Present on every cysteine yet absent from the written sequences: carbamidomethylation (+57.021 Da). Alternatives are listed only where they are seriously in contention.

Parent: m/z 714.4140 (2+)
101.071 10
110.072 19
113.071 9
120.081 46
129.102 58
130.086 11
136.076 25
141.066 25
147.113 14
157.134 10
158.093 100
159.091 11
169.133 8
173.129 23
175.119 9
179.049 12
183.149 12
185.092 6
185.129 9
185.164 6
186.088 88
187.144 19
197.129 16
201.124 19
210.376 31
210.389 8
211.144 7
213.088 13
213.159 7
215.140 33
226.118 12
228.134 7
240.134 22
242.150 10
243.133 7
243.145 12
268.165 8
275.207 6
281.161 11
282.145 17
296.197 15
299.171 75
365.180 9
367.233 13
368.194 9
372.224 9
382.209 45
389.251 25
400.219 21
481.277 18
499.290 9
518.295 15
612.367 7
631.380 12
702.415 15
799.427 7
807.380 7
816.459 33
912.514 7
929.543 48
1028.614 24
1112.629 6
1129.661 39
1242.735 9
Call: NALTVLNALENKK (99%)
PTMs: none
Theoretical neutral mass: 1426.8144 Da
Cleavages seen: 11 of 12
Precursor neutral mass: 1426.813 Da
Residues whose order the peaks leave open: N1-A2
Peak annotations:
m/z 147.113: y(1)
m/z 275.207: y(2)
m/z 389.251: y(3)
m/z 518.295: y(4)
m/z 631.380: y(5)
m/z 702.415: y(6)
m/z 816.459: y(7)
m/z 929.543: y(8)
m/z 1028.614: y(9)
m/z 1129.661: y(10)
m/z 1242.735: y(11)
m/z 186.088: b(2)
m/z 299.171: b(3)
m/z 400.219: b(4)
m/z 499.290: b(5)
m/z 612.367: b(6)
m/z 129.102: y(1)-18
m/z 130.086: y(1)-17
m/z 372.224: y(3)-17
m/z 799.427: y(7)-17
m/z 912.514: y(8)-17
m/z 1112.629: y(10)-17
m/z 281.161: b(3)-18
m/z 282.145: b(3)-17
m/z 382.209: b(4)-18
m/z 481.277: b(5)-18
m/z 158.093: a(2)
m/z 157.134: internal AL-28
m/z 173.129: internal TV-28
m/z 185.129: internal AL
m/z 185.164: internal VL-28
m/z 187.144: internal LT-28
m/z 197.129: internal LT-18
m/z 201.124: internal TV
m/z 213.159: internal VL
m/z 215.140: internal LT
m/z 228.134: internal LN
m/z 243.133: internal LE
m/z 243.145: internal NK

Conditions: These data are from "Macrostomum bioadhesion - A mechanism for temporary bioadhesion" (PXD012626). Source species: Macrostomum lignano. Experimental condition: strain: DV1. Cleavage enzyme: trypsin. Instrument and fragmentation method: Q Exactive, HCD.